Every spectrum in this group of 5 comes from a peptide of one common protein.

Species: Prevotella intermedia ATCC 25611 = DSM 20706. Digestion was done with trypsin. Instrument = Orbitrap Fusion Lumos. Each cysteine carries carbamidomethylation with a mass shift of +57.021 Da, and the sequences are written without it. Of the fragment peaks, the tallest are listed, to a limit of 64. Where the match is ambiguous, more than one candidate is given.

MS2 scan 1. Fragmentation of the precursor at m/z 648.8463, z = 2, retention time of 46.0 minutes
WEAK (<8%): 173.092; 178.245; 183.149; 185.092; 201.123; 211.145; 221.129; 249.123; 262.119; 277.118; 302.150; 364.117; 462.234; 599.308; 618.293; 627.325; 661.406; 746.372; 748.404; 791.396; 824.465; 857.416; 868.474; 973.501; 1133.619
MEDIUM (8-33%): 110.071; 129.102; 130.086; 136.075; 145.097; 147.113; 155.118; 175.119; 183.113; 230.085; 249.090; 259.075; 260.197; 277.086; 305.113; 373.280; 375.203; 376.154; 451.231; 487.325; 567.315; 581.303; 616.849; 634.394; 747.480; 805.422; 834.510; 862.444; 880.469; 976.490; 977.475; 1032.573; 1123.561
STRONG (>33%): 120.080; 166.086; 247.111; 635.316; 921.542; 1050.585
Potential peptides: {"VM(ox)ESSLFNLIK": "99%"}
Ion assignments: imm F (120.080) | y1-H2O (129.102) | y1-NH3 (130.086) | y1 (147.113) | b2-CH4SO (183.113) | b2 (247.111) | y2 (260.197) | internal M(ox)ES (364.117) | y3 (373.280) | internal LFN (375.203) | b3 (376.154) | internal SLFN (462.234) | y4 (487.325) | y10-CH4SO 2+ (567.315) | y10 2+ (599.308) | prec-CH4SO 2+ (616.849) | y5 (634.394) | b7-CH4SO (746.372) | y6 (747.480) | y7 (834.510) | y8 (921.542) | b9-CH4SO (973.501) | y9-H2O (1032.573) | y9 (1050.585) | y10-CH4SO (1133.619)

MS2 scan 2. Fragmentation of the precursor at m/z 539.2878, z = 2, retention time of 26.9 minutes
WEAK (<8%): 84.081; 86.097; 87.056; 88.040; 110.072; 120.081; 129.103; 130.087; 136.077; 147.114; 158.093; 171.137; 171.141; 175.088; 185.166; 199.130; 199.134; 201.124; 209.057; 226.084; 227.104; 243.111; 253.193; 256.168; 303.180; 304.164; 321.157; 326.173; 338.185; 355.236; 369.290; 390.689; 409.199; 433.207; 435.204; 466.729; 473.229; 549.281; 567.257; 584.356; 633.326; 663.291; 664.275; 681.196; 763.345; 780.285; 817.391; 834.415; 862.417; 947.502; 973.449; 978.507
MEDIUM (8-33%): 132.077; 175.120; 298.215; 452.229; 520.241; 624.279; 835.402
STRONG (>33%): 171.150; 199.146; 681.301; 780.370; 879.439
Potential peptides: {"VVVVGGDNYR": "99%"}
Ion assignments: imm N (87.056) | imm D (88.040) | imm Y (136.077) | y1-NH3 (158.093) | a2 (171.150) | y1 (175.120) | b2 (199.146) | internal VVG (256.168) | b3 (298.215) | y2-NH3 (321.157) | y2 (338.185) | internal VVVG (355.236) | y7 2+ (390.689) | y3-NH3 (435.204) | y3 (452.229) | y4 (567.257) | y5 (624.279) | y6-H2O (663.291) | y6-NH3 (664.275) | y6 (681.301) | y7-NH3 (763.345) | y7 (780.370) | y8-NH3 (862.417) | y8 (879.439) | y9 (978.507)

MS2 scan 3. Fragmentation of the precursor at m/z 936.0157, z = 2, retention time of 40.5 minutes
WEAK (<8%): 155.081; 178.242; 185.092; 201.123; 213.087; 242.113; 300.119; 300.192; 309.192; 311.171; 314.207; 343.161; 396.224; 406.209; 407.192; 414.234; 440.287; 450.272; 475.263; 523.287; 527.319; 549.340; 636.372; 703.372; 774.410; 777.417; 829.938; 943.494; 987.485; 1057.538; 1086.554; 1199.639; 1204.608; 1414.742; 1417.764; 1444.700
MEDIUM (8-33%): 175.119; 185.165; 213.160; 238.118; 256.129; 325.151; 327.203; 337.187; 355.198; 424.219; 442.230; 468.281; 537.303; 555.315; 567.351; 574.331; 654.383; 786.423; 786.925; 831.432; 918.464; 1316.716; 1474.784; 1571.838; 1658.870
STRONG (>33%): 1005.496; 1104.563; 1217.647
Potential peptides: {"IVSPGTVIVSSGAEVSNVR": "99%"}
Ion assignments: internal PG (155.081) | y1 (175.119) | internal SP (185.092) | a2 (185.165) | internal TV (201.123) | b2 (213.160) | internal PGT-H2O (238.118) | internal SPG (242.113) | internal PGT (256.129) | b3 (300.192) | internal TVI (314.207) | internal SPGT (343.161) | internal PGTV (355.198) | internal PGTVI (468.281) | y4 (475.263) | a6 (527.319) | b6-H2O (537.303) | b6 (555.315) | internal PGTVIV (567.351) | y5 (574.331) | b7-H2O (636.372) | b7 (654.383) | y6 (703.372) | y7 (774.410) | y16-H2O 2+ (777.417) | y16 2+ (786.423) | y16 2+ 13C (786.925) | y17 2+ (829.938) | y8 (831.432) | y9 (918.464) | y10-H2O (987.485) | y10 (1005.496) | y11-H2O (1086.554) | y11 (1104.563) | y12-H2O (1199.639) | y12 (1217.647) | y13 (1316.716) | y14 (1417.764) | y15 (1474.784) | y16 (1571.838) | y17 (1658.870)

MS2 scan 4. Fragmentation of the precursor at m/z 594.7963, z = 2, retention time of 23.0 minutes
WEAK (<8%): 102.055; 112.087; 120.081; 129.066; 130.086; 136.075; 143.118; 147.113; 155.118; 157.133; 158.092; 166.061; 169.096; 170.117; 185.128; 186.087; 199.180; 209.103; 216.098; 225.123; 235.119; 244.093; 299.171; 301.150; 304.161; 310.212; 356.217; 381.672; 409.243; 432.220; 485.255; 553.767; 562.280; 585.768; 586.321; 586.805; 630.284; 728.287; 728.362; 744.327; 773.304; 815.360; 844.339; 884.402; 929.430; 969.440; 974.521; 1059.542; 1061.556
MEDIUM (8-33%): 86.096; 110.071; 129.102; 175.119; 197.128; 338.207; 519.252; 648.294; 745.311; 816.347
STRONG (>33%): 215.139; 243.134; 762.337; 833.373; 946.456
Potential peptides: {"EIIANESQER": "99%"}
Ion assignments: imm L/I (86.096) | a1 (102.055) | imm R-NH3 (112.087) | internal IA-CO (157.133) | y1-NH3 (158.092) | y1 (175.119) | internal IA (185.128) | internal AN (186.087) | a2 (215.139) | internal SQ (216.098) | b2-H2O (225.123) | b2 (243.134) | internal NE (244.093) | internal IAN (299.171) | y2 (304.161) | b3-H2O (338.207) | b3 (356.217) | y6 2+ (381.672) | b4-H2O (409.243) | y3 (432.220) | y4 (519.252) | y5-H2O (630.284) | y5 (648.294) | y6-H2O (744.327) | y6-NH3 (745.311) | y6 (762.337) | y7-H2O (815.360) | y7-NH3 (816.347) | y7 (833.373) | y8-NH3 (929.430) | y8 (946.456) | y9 (1059.542)

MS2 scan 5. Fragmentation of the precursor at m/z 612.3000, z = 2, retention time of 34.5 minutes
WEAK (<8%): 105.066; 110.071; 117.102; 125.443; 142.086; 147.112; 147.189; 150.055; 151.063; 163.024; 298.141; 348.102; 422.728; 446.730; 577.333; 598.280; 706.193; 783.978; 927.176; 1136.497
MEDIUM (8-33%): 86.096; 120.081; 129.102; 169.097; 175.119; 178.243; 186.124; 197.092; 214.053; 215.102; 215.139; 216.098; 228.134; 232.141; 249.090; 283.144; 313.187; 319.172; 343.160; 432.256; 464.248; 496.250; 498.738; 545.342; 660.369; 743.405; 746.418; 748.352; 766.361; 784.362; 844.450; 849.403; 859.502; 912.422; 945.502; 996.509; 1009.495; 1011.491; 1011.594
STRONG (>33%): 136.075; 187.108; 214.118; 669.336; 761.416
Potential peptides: {"DVTM(ox)TDLISGR": "99%"}
Ion assignments: imm L/I (86.096) | y1 (175.119) | a2 (187.108) | b2-H2O (197.092) | b2 (215.102) | y2 (232.141) | b3-H2O (298.141) | y3 (319.172) | y4 (432.256) | y9-H2O 2+ (496.250) | y5 (545.342) | y6 (660.369) | y7-H2O (743.405) | y7 (761.416) | y8-CH4SO (844.450) | y9-CH4SO (945.502) | y9 (1009.495)
Another precursor seems to contribute: VNVQDPYSFR, charge 2, m/z 612.80; its peaks: b2 (214.118) | b3 (313.187) | y5 (669.336) | y6 (784.362) | y7 (912.422) | y8 (1011.491)

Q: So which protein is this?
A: Phosphoribosylformylglycinamidine synthase (purL, A0A2G8IAN7).

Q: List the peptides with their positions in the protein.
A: VMESSLFNLIK (183-193), VVVVGGDNYR (392-401), EIIANESQER (494-503), IVSPGTVIVSSGAEVSNVR (744-762), DVTMTDLISGR (1030-1040).

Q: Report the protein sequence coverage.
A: The protein has 1250 residues and they cover 61 of them (5%).